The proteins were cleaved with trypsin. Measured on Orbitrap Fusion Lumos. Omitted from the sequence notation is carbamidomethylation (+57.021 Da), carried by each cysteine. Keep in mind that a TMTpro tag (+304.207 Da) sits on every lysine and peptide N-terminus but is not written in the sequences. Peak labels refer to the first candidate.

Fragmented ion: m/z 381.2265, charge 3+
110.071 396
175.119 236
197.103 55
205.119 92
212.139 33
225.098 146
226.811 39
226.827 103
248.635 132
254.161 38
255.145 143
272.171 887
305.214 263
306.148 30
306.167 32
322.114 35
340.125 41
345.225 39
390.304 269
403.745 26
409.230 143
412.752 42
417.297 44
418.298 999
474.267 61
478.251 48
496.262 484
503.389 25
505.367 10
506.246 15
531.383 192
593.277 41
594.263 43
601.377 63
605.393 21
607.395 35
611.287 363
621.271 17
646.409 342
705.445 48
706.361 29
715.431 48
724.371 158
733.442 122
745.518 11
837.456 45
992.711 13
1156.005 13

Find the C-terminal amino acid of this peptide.
It is arginine (R).

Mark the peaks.
110.07 Imm-H, 175.12 y1, 197.10 int. SH-CO, 205.12 y3++, 225.10 int. SH, 248.64 y4++, 254.16 y2-H2O, 255.15 y2-NH3, 272.17 y2, 305.21 whole tag, 306.15 y5++, 322.11 int. DSH-H2O, 340.13 int. DSH, 390.30 a1, 409.23 y3, 418.30 b1, 478.25 y4-H2O, 496.26 y4, 503.39 a2, 531.38 b2, 593.28 y5-H2O, 594.26 y5-NH3, 611.29 y5, 646.41 b3, 705.45 a4, 706.36 y6-H2O, 715.43 b4-H2O, 724.37 y6, 733.44 b4

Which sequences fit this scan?
LLDSHPR
P(correct): 99%

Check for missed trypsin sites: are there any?
Zero missed sites.